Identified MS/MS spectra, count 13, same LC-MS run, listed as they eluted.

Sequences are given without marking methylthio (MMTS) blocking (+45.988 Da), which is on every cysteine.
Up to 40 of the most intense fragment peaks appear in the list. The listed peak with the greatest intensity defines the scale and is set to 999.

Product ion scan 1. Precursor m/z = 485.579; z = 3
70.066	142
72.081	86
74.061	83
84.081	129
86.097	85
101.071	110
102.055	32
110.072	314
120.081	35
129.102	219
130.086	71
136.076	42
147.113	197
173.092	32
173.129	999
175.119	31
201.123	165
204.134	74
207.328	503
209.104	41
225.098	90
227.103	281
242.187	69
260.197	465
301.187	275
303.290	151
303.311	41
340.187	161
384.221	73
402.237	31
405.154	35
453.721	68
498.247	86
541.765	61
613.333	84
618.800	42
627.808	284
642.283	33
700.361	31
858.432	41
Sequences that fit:
1. TVTASHSASPNTPGK: 0.99
Theoretical neutral mass: 1453.7161 Da
Backbone bonds with an ion: 10 of 14
Observed mass: 1453.715 Da
Fragment assignments: a2 173.13 | H immonium 110.07 | y13²⁺ 627.81 | y3 301.19 | y1-H2O 129.10 | y1 147.11 | b2 201.12 | P immonium 70.07 | K-NH3 immonium 84.08 | internal SH 225.10 | V immonium 72.08 | y10²⁺ 498.25 | y6 613.33 | y1²⁺ 74.06 | y2 204.13 | y4-H2O 384.22 | y1-NH3 130.09 | y11²⁺ 541.77 | y13-H2O²⁺ 618.80 | y9 858.43 | internal TA 173.09 | y7 700.36 | y4 402.24

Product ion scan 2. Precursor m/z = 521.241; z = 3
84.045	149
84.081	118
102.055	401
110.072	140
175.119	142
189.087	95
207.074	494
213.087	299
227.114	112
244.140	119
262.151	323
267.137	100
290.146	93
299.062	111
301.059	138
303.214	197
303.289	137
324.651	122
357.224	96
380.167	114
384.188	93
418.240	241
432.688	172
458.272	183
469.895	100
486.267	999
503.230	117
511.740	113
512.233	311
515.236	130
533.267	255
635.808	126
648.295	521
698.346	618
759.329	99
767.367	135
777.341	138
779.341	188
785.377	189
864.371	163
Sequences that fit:
1. SRLEPDSEDDDRK: 0.99
Theoretical neutral mass: 1560.7016 Da
Backbone bonds with an ion: 9 of 12
Observed mass: 1560.701 Da
Fragment assignments: b4 486.27 | b6 698.35 | y5 648.30 | E immonium 102.06 | internal PD 213.09 | y4 533.27 | y3 418.24 | y2 303.21 | b7 785.38 | a4 458.27 | y7²⁺ 432.69 | y7 864.37 | E-H2O immonium 84.05 | y6 777.34 | b7-H2O 767.37 | y5²⁺ 324.65 | b2 244.14 | K-NH3 immonium 84.08 | y6-H2O²⁺ 380.17 | b2-NH3 227.11 | y4²⁺ 267.14 | y6-H2O 759.33 | b3 357.22 | b7-H2O²⁺ 384.19

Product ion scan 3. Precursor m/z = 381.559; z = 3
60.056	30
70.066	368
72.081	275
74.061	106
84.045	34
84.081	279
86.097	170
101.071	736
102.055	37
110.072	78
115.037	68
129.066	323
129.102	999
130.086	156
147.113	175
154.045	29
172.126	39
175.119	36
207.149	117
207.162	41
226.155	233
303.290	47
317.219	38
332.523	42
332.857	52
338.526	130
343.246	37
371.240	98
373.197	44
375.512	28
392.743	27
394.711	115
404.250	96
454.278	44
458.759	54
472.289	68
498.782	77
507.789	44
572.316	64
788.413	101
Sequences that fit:
1. RTITVGRPDK: 0.99
Theoretical neutral mass: 1141.6568 Da
Backbone bonds with an ion: 5 of 9
Observed mass: 1141.655 Da
Fragment assignments: y1-H2O 129.10 | P immonium 70.07 | K-NH3 immonium 84.08 | V immonium 72.08 | y1 147.11 | L/I immonium 86.10 | y1-NH3 130.09 | y1²⁺ 74.06 | b3 371.24 | b9²⁺ 498.78 | b4 472.29 | y5 572.32 | b4-H2O 454.28 | a3 343.25 | b7²⁺ 392.74

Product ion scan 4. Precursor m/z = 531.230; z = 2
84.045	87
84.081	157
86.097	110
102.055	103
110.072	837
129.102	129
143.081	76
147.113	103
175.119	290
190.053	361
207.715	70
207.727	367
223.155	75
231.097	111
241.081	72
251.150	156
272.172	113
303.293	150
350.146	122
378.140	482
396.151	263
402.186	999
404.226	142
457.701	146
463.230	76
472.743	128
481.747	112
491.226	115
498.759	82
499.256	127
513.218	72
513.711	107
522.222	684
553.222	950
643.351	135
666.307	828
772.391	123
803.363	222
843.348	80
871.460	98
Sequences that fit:
1. EEHLCTQR: 0.99
Theoretical neutral mass: 1060.4430 Da
Backbone bonds with an ion: 5 of 7
Observed mass: 1060.445 Da
Fragment assignments: y6²⁺ 402.19 | y4 553.22 | H immonium 110.07 | y5 666.31 | p-H2O²⁺ 522.22 | b3-H2O 378.14 | y1 175.12 | b3 396.15 | y6 803.36 | internal HL 251.15 | y7-H2O²⁺ 457.70 | y3 404.23 | b4-H2O 491.23 | a2 231.10 | L/I immonium 86.10 | a1 102.06 | E-H2O immonium 84.05 | internal HL-CO 223.16 | b2-H2O 241.08

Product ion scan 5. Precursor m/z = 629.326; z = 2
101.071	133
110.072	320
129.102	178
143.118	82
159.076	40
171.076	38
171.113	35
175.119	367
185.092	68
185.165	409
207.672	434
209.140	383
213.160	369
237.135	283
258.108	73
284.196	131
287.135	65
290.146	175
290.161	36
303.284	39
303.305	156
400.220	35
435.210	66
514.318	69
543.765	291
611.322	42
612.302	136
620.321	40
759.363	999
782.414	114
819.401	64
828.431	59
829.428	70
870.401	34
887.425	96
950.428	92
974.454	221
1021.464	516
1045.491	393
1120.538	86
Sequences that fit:
1. LVASQPETAGER: 0.90
Theoretical neutral mass: 1256.6361 Da
Backbone bonds with an ion: 5 of 11
Observed mass: 1256.637 Da
Fragment assignments: y7 759.36 | a2 185.17 | y10 1045.49 | b2 213.16 | y1 175.12 | y9 974.45 | Q immonium 101.07 | b3 284.20 | y8 887.43 | internal VA-CO 143.12 | internal AGE 258.11 | y8-H2O²⁺ 435.21 | y2-NH3 287.14 | internal AS 159.08 | p-H2O²⁺ 620.32 | internal VA 171.11 | y8-NH3 870.40

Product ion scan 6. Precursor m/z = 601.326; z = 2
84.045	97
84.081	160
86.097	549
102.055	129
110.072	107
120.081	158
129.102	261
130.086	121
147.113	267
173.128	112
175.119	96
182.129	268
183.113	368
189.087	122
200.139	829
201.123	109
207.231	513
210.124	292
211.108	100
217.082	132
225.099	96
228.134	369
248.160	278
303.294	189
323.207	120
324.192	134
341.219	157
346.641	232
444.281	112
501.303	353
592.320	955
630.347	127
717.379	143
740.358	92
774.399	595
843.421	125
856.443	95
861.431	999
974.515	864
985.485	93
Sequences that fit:
1. QVLSGSEGPVTK: 0.99
Theoretical neutral mass: 1200.6350 Da
Backbone bonds with an ion: 9 of 11
Observed mass: 1200.637 Da
Fragment assignments: y9 861.43 | p-H2O²⁺ 592.32 | y10 974.52 | a2 200.14 | y8 774.40 | L/I immonium 86.10 | b2 228.13 | internal LS-H2O 183.11 | y5 501.30 | b2-H2O 210.12 | y2 248.16 | y1 147.11 | y1-H2O 129.10 | K-NH3 immonium 84.08 | b3 341.22 | y7 717.38 | b3-NH3 324.19 | internal SE 217.08 | E immonium 102.06 | y6 630.35 | y9-H2O 843.42 | internal SE-CO 189.09 | y1-NH3 130.09 | b3-H2O 323.21 | y4 444.28 | internal LS-CO 173.13 | internal LS 201.12 | b2-NH3 211.11 | E-H2O immonium 84.05 | b8-H2O 740.36

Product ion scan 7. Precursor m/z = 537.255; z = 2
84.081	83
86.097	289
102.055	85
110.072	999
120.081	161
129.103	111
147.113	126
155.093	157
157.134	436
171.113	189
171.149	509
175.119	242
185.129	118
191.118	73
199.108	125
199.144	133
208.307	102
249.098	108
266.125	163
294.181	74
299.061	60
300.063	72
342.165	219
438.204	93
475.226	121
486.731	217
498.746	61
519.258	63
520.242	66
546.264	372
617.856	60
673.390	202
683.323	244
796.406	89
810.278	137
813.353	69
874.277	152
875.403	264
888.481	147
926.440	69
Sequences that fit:
1. TPPSWSQDR: 0.90
Theoretical neutral mass: 1072.4938 Da
Backbone bonds with an ion: 3 of 8
Observed mass: 1072.495 Da
Fragment assignments: y7 875.40 | y1 175.12 | y8²⁺ 486.73 | a2 171.11 | b2 199.11 | y7²⁺ 438.20
Probably co-isolated: HQAFEAELHANADR, 3+, precursor 536.92. Ions: b2 266.13 | y4 475.23 | y5 546.26 | y6 683.32 | y7 796.41 | b7 813.35 | b8 926.44

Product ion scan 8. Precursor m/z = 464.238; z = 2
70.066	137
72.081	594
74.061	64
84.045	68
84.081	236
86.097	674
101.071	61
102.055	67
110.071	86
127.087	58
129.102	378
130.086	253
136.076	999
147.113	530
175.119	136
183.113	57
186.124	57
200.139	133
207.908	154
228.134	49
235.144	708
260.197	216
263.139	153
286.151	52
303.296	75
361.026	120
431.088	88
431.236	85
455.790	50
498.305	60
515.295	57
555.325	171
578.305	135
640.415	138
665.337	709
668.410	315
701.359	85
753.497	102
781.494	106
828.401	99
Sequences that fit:
1. VYSFQQR: 0.99
Theoretical neutral mass: 926.4610 Da
Backbone bonds with an ion: 5 of 6
Observed mass: 926.461 Da
Fragment assignments: Y immonium 136.08 | y5 665.34 | a2 235.14 | V immonium 72.08 | b2 263.14 | y1 175.12 | y4 578.31 | y6 828.40 | y3 431.24 | Q-NH3 immonium 84.05 | Q immonium 101.07 | y2-NH3 286.15

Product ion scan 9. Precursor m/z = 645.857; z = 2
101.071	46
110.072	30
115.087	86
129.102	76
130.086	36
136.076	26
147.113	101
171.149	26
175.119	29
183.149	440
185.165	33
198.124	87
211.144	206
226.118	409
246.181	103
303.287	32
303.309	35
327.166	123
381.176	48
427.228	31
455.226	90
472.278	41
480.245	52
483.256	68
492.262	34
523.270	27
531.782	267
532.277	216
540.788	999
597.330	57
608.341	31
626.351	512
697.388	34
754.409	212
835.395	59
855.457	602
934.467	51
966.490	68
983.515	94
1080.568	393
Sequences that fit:
1. PLPQTGAPGPEVK: 0.99
Theoretical neutral mass: 1289.6980 Da
Backbone bonds with an ion: 10 of 12
Observed mass: 1289.699 Da
Fragment assignments: y11²⁺ 540.79 | y9 855.46 | y6 626.35 | a2 183.15 | internal PQ 226.12 | y11 1080.57 | y11-H2O²⁺ 531.78 | y11-NH3²⁺ 532.28 | y8 754.41 | b2 211.14 | internal PQT 327.17 | y2 246.18 | y1 147.11 | y10 983.52 | internal PQTGA 455.23 | internal PQ-CO 198.12 | y1-H2O 129.10 | y10-H2O²⁺ 483.26 | y10-NH3 966.49 | y12²⁺ 597.33 | internal PGPEV 480.25 | internal PGPE 381.18 | Q immonium 101.07 | y4 472.28 | y1-NH3 130.09 | y7 697.39 | y10²⁺ 492.26 | y6-H2O 608.34

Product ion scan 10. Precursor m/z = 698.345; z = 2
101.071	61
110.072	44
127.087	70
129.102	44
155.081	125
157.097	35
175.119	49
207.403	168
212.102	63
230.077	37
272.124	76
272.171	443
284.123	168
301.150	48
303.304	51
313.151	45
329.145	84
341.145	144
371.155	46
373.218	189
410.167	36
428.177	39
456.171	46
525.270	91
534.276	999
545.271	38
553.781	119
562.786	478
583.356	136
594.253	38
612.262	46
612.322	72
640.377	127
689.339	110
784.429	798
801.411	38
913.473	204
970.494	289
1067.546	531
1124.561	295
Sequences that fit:
1. GDVGPGESGGPLTPR: 0.99
Theoretical neutral mass: 1394.6790 Da
Backbone bonds with an ion: 11 of 14
Observed mass: 1394.675 Da
Fragment assignments: y11²⁺ 534.28 | y8 784.43 | y11 1067.55 | y12²⁺ 562.79 | y2 272.17 | y12 1124.56 | y10 970.49 | y9 913.47 | y3 373.22 | internal PGE 284.12 | internal GPGE 341.15 | y5 583.36 | y6 640.38 | internal GP 155.08 | y12-H2O²⁺ 553.78 | p-H2O²⁺ 689.34 | y11-H2O²⁺ 525.27 | b4 329.15 | b3 272.12 | y13²⁺ 612.32 | internal GP-CO 127.09 | internal GPG 212.10 | y1 175.12 | a4 301.15 | internal PGES 371.16 | b7 612.26 | internal VG-CO 129.10 | internal PGESG 428.18 | b7-H2O 594.25 | internal VG 157.10

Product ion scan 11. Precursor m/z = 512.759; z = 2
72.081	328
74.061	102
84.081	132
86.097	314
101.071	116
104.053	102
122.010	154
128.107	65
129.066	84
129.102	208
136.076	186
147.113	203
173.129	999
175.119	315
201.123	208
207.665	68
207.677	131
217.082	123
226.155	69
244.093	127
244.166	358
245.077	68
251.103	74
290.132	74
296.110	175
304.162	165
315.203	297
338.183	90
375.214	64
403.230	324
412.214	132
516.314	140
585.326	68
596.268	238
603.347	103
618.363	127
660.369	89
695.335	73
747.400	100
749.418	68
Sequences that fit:
1. AGDYGFVPAK: 0.90
2. AGDYGFVAPK: 0.10
Theoretical neutral mass: 1023.5025 Da
Backbone bonds with an ion: 5 of 9
Observed mass: 1023.503 Da
Fragment assignments, assuming the first: V immonium 72.08 | y3 315.20 | y1-H2O 129.10 | y2-NH3 201.12 | y1 147.11 | Y immonium 136.08 | K-NH3 immonium 84.08 | b3 244.09 | y6 618.36 | a2 101.07 | b2 129.07

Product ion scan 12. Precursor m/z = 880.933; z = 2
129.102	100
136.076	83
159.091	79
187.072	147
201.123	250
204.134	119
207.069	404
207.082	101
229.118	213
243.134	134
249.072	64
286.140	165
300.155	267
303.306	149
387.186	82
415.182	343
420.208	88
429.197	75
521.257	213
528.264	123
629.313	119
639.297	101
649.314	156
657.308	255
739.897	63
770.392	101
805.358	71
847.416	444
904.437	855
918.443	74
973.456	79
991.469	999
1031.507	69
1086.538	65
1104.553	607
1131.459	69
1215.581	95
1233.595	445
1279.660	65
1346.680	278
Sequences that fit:
1. DLGELELSGPTGATTDGK: 0.99
Theoretical neutral mass: 1759.8476 Da
Backbone bonds with an ion: 12 of 17
Observed mass: 1759.851 Da
Fragment assignments: y11 991.47 | y10 904.44 | y12 1104.55 | y13 1233.60 | y9 847.42 | b4 415.18 | y14 1346.68 | internal LGE 300.16 | b6 657.31 | a2 201.12 | b2 229.12 | y5 521.26 | b3 286.14 | y7 649.31 | internal GE 187.07 | internal EL 243.13 | b5 528.26 | y2 204.13 | a6 629.31 | b6-H2O 639.30 | b7 770.39 | y1-H2O 129.10 | y13-H2O 1215.58 | y4 420.21 | a4 387.19 | y11-H2O 973.46 | internal GELE 429.20 | y12-H2O 1086.54

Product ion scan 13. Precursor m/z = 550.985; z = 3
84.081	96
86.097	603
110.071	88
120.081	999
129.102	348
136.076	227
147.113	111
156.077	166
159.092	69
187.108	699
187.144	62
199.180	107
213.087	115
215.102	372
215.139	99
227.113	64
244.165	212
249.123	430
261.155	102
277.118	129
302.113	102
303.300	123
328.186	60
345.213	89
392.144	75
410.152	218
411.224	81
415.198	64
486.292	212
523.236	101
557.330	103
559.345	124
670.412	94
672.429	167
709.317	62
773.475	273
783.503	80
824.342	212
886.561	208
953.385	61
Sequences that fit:
1. LIQNANDVLIAPLEK: 0.90
Theoretical neutral mass: 1649.9352 Da
Backbone bonds with an ion: 5 of 14
Observed mass: 1649.933 Da
Fragment assignments: L/I immonium 86.10 | y1-H2O 129.10 | y4 486.29 | y1 147.11 | a2 199.18 | y5 557.33 | K-NH3 immonium 84.08 | y6 670.41 | y7 783.50
Probably co-isolated: FEDWLCNK, 2+, precursor 550.73. Ions: y2 261.16 | b2 277.12 | b3 392.14 | y3 410.15 | y4 523.24 | y5 709.32 | y6 824.34 | y7 953.39

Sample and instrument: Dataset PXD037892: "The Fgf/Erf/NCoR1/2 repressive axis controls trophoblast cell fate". In terms of species, the sample is from Mus musculus. Conditions of this sample: strain: TSGFP trophoblast stem cell line; material: trophoblast stem cells; genotype: Tbl1x-3xFlag overexpression; treatment: PD0325901; dose: 3 µM; extract: anti-FLAG co-immunoprecipitation of nuclear extract, on-bead digest; method: Q Exactive HF. Cleavage enzyme: trypsin. Peptide fragmentation: HCD.